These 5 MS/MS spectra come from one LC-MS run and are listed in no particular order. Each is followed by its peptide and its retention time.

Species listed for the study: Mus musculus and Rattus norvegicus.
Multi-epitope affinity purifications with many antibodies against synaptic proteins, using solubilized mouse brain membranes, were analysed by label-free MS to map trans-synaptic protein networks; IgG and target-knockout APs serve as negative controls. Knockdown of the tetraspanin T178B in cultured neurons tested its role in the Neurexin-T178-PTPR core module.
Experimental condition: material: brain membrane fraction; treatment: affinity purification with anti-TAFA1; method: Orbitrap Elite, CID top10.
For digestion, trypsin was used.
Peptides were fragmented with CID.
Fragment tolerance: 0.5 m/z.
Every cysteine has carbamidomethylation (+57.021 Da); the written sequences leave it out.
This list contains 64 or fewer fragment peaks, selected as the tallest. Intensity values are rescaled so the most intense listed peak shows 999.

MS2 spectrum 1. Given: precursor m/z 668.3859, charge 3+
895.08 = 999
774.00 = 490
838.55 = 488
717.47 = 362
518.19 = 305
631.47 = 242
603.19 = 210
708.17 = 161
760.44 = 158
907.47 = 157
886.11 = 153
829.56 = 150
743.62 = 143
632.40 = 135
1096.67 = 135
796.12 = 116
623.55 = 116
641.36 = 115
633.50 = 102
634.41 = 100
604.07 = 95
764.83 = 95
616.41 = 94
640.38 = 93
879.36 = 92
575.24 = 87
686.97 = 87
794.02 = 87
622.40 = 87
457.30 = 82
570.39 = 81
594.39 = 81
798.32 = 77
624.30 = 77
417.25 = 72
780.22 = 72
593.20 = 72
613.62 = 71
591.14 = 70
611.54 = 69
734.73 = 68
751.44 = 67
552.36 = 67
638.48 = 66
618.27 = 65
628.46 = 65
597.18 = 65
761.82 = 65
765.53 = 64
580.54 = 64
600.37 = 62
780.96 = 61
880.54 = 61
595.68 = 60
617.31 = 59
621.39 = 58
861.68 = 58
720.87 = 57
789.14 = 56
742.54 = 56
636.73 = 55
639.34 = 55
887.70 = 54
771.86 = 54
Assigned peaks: 417.25: y3 +ELR; 518.19: y4 +T; 631.47: y5 +L; 760.44: y6 +E; 907.47: y7 +F; 575.24: y9^2+ +KI; 717.47: y12^2+ +LDG; 774.00: y13^2+ +I; 838.55: y14^2+ +E; 895.08: y15^2+ +L; 457.30: b4; 570.39: b5 +I; 1096.67: b10; 622.40: b11^2+ +F; 686.97: b12^2+ +E; 743.62: b13^2+ +L; 794.02: b14^2+ +T; 594.39: y10-H2O^2+; 829.56: y14-H2O^2+; 886.11: y15-H2O^2+; 552.36: b5-H2O
Putative peptide: TLLEILDGKIFELTELR
ID confidence: secure
Retention time: 74.4 min

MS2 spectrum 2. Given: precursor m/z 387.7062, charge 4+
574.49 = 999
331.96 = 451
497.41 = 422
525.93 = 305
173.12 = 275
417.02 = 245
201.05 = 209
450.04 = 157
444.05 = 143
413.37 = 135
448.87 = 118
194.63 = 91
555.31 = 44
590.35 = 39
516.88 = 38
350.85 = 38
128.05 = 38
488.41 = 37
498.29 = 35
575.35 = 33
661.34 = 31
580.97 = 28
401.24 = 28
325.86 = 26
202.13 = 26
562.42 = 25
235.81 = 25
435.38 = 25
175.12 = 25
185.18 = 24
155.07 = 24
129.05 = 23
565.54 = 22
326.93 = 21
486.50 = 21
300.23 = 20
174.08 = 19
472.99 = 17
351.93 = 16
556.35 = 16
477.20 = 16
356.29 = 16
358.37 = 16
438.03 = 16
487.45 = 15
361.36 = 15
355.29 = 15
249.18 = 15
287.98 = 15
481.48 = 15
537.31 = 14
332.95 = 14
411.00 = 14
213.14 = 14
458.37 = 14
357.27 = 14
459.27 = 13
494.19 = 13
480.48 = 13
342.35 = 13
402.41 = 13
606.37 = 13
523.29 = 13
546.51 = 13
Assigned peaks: 175.12: y1 +R; 194.63: y3^2+ +GR; 413.37: y7^2+; 448.87: y8^2+ +A; 497.41: y9^2+ +P; 331.96: y9^3+; 525.93: y10^2+ +G; 574.49: y11^2+ +P; 417.02: y12^3+ +T; 450.04: y13^3+ +V; 201.05: b2 +TV; 300.23: b3 +V; 401.24: b4 +T; 555.31: b6 +PG; 580.97: b12^2+; 444.05: y13-H2O^3+; 173.12: a2; 556.35: b6 isotope
Putative peptide: TVVTPGPAGQHDGRR
ID confidence: secure
Retention time: 21.2 min

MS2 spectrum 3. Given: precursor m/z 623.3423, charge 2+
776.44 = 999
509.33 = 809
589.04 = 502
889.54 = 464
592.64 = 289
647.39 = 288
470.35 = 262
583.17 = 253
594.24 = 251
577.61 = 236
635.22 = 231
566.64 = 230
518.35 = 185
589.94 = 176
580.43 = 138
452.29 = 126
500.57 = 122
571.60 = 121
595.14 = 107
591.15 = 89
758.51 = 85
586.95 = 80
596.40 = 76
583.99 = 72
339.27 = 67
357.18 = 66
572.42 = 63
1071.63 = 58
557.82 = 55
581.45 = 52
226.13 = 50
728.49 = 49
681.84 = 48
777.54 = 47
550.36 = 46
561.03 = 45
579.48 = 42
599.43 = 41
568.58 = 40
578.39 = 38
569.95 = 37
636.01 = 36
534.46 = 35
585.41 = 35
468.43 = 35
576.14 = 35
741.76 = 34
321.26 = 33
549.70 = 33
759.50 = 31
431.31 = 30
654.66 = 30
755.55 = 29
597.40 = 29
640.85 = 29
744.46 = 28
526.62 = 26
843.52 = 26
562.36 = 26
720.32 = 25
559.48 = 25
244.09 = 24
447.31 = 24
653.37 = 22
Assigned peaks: 431.31: y3 +QKR; 518.35: y4 +S; 647.39: y5 +E; 776.44: y6 +E; 889.54: y7 +I; 509.33: y8^2+ +K; 357.18: b3 +LDK; 470.35: b4 +I; 599.43: b5 +E; 728.49: b6 +E; 1071.63: b9 +SQK; 758.51: y6-H2O; 500.57: y8-H2O^2+; 339.27: b3-H2O; 452.29: b4-H2O; 777.54: y6 isotope
Putative peptide: LDKIEESQKR
ID confidence: secure
Retention time: 17.9 min

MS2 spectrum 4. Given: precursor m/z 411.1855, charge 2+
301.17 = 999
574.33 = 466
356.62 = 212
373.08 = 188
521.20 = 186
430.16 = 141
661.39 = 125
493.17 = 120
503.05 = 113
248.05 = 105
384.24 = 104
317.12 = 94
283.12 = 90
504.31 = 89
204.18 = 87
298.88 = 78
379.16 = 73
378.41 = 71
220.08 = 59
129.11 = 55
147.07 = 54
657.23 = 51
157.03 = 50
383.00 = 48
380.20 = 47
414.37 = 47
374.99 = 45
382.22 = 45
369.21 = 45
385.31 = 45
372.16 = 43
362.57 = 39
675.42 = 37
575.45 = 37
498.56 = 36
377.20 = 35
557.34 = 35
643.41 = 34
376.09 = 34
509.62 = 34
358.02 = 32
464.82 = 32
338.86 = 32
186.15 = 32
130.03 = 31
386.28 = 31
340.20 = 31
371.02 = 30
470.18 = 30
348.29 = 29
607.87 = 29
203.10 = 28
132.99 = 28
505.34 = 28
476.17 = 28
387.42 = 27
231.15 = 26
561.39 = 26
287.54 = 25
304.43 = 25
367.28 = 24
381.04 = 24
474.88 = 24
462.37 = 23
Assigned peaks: 147.07: y1 +K; 204.18: y2 +G; 301.17: y3 +P; 414.37: y4 +L; 574.33: y5 +C; 661.39: y6 +S; 248.05: b2 +CS; 521.20: b4 +CL; 129.11: y1-H2O; 186.15: y2-H2O; 283.12: y3-H2O; 643.41: y6-H2O; 657.23: b6-H2O; 132.99: a1; 220.08: a2; 493.17: a4; 575.45: y5 isotope
Putative peptide: CSCLPGK
ID confidence: secure
Retention time: 20.0 min

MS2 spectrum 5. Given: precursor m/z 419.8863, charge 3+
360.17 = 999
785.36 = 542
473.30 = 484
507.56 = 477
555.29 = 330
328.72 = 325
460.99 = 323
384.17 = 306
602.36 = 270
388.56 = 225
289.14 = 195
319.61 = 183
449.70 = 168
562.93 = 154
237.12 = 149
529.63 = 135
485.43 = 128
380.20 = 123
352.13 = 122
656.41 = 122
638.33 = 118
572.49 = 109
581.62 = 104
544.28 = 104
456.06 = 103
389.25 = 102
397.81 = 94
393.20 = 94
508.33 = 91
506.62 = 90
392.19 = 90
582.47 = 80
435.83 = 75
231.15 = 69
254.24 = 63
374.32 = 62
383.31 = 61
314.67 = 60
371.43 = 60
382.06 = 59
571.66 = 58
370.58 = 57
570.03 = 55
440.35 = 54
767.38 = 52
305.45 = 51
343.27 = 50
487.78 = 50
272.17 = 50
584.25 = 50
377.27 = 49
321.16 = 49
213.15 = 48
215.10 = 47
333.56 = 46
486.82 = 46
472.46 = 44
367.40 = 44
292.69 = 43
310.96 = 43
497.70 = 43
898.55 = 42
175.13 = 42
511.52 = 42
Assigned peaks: 175.13: y1 +R; 289.14: y2 +N; 360.17: y3 +A; 473.30: y4 +I; 237.12: y4^2+; 602.36: y5 +E; 352.13: y6^2+ +T; 456.06: b4; 555.29: b5 +V; 656.41: b6 +T; 328.72: b6^2+; 785.36: b7 +E; 898.55: b8 +I; 449.70: b8^2+; 485.43: b9^2+ +A; 272.17: y2-NH3; 638.33: b6-H2O; 767.38: b7-H2O; 384.17: b7-H2O^2+
Putative peptide: TPEQVTEIANR
ID confidence: secure
Retention time: 36.1 min